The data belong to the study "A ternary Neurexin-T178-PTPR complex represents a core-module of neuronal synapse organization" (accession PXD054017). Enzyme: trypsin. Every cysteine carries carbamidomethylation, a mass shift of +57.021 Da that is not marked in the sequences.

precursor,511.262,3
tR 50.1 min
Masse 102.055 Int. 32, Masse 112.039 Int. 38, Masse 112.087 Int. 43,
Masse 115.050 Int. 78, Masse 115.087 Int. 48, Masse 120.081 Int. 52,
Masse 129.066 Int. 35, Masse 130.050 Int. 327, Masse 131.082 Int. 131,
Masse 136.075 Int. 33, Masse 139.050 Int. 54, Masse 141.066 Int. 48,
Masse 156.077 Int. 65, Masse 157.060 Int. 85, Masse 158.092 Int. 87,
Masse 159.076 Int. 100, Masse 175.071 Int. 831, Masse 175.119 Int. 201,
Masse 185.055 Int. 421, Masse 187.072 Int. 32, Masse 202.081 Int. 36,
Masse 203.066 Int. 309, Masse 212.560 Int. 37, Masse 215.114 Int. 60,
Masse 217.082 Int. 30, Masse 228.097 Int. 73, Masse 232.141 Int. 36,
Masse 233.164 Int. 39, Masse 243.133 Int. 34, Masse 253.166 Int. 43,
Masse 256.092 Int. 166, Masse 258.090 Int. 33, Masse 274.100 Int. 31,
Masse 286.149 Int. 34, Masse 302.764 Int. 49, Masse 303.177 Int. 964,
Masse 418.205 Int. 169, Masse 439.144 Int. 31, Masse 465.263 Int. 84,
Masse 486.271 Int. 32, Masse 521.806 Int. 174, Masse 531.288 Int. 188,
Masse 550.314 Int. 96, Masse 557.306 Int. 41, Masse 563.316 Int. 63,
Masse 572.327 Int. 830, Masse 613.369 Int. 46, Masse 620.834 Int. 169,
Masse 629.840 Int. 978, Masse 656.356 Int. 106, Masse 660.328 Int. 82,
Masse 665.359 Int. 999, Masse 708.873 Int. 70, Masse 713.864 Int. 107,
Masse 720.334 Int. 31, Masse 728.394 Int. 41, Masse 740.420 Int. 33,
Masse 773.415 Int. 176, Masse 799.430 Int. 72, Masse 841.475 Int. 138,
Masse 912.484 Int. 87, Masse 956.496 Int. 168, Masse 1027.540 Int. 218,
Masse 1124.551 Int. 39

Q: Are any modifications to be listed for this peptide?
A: No reportable modification.

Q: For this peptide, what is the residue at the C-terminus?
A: Residue: arginine (R).

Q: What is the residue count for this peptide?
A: Residue count: 14.

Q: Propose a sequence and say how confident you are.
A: DSADTLRLELDAGR (almost certain)

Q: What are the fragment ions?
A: y12++ at 665.359; y11++ at 629.840; y3+ at 303.177; a2+ at 175.071; y10++ at 572.327; b2-H2O+ at 185.055; b2+ at 203.066; y1+ at 175.119; y5+ at 531.288; y7+ at 773.415; y9++ at 521.806; y4+ at 418.205; y11-H2O++ at 620.834; b3-H2O+ at 256.092; SA-CO internal at 131.082; y12-H2O++ at 656.356; SA internal at 159.076; y1-NH3+ at 158.092; y8-NH3+ at 912.484; y8++ at 465.263; y6+ at 660.328; y13++ at 708.873; y10-H2O++ at 563.316; y2-NH3+ at 215.114; SA-H2O internal at 141.066; immonium R-NH3 at 112.087; y2+ at 232.141; AG internal at 129.066; y3-NH3+ at 286.149; LE internal at 243.133; AD internal at 187.072; immonium E at 102.055; b3+ at 274.100; DT internal at 217.082

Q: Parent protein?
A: Neurexin-1 (Nrxn1, Q9CS84, Mus musculus), residues 769 to 782 (other genes whose proteins hold it: 2).